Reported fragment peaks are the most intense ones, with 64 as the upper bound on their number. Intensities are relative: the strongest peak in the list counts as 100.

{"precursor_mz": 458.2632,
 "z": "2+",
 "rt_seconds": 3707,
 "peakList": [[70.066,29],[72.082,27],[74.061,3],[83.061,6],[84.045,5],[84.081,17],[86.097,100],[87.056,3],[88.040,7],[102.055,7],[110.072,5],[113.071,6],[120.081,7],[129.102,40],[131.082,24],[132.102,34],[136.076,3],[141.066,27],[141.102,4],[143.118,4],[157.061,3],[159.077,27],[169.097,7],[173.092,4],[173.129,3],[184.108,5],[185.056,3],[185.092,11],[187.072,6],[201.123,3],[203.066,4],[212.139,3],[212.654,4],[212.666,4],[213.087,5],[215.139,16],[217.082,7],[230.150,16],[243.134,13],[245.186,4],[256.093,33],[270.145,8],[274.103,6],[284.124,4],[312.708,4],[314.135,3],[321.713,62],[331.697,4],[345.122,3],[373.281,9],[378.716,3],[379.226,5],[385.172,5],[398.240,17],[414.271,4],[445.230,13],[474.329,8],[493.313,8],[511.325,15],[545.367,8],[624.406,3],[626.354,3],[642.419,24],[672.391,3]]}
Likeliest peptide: ASDPATKLL (prob. 99%)
Mods: none | Formula: C40H70N10O14 | Mass error: +5.0 ppm | Explained intensity: 72% | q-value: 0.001 | Source protein: A-kinase anchor protein 12 (AKAP12, Q02952) | Position in protein: 48-56 | Taxon: Homo sapiens | Precursor neutral mass: 914.512 Da | Order not fixed by the main ion series: A1-S2
Assigned peaks: 70.066 (P immonium), 74.061 (T immonium), 84.081 (K-NH3 immonium), 86.097 (L/I immonium), 88.040 (D immonium), 131.082 (a2+), 132.102 (y1+), 141.066 (b2-H2O+), 141.102 (int. PA-CO), 159.077 (b2+), 169.097 (int. PA), 173.092 (int. AT), 185.056 (int. SD-H2O), 185.092 (int. DP-CO), 203.066 (int. SD), 212.139 (int. TK-H2O), 213.087 (int. DP), 230.150 (int. TK), 245.186 (y2+), 256.093 (b3-H2O+), 270.145 (int. PAT), 274.103 (b3+), 284.124 (int. DPA), 312.708 (y6-H2O++), 321.713 (y6++), 373.281 (y3+), 379.226 (y7++), 385.172 (int. DPAT), 398.240 (int. PATK), 414.271 (int. ATKL), 474.329 (y4+), 511.325 (int. PATKL), 545.367 (y5+), 624.406 (y6-H2O+), 642.419 (y6+)

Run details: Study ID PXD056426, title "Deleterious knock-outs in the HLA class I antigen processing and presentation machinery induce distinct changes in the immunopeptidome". The sample was taken from Homo sapiens. The study examines how knocking out single genes of the HLA class I antigen processing and presentation machinery (B2M, TAP1, TAP2, TAPBP, IRF2, PDIA3, ERAP1, GANAB, SPPL3, CANX, CALR) in isogenic HAP1 cells changes the presented immunopeptidome compared with wild type cells. Three biological replicates per clone were immunoprecipitated for HLA-I peptides and measured by DDA and DIA, alongside shotgun proteomics. The sample: strain: HAP1; material: cultured cells; extract: HLA class I immunopeptides (W6/32 immunoprecipitation). Keep in mind that nobody digested this sample with a protease before measuring it. Acquired on Q Exactive HF with HCD.